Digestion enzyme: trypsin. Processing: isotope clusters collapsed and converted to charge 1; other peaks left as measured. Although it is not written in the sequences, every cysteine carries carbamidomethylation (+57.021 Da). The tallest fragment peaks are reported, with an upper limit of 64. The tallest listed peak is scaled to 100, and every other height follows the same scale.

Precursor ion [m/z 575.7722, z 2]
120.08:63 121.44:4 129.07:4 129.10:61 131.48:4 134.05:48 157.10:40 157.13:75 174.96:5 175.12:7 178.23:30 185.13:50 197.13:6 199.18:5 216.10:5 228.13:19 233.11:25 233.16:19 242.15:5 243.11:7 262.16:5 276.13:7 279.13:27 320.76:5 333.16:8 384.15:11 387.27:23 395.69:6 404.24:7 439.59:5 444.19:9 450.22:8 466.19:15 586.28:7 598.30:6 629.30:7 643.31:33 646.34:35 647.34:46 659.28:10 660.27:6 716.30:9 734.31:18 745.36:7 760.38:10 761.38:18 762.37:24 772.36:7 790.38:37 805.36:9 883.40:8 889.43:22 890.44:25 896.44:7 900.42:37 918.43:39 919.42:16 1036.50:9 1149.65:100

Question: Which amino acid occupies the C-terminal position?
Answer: D, that is, aspartate.

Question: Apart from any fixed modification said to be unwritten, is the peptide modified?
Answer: Nope.

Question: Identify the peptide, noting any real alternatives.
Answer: AIEGSQGFAGVD
Conf.: 0.99
Next best: none found

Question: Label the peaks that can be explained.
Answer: 157.13 = a2; 120.08 = imm F; 185.13 = b2; 134.05 = y1; 918.43 = b10; 790.38 = b8; 900.42 = b10-H2O; 643.31 = b7; 890.44 = a10; 233.11 = y2; 228.13 = internal AGV; 333.16 = internal QGF; 772.36 = b8-H2O; 586.28 = b6; 276.13 = internal GFA

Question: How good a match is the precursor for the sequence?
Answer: By calculation the m/z is 575.7724, which means an error of -0.3 ppm.

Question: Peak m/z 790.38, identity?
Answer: For m/z 790.38, the assignment is b8: the first 8 residues (AIEGSQGF), charge 1+.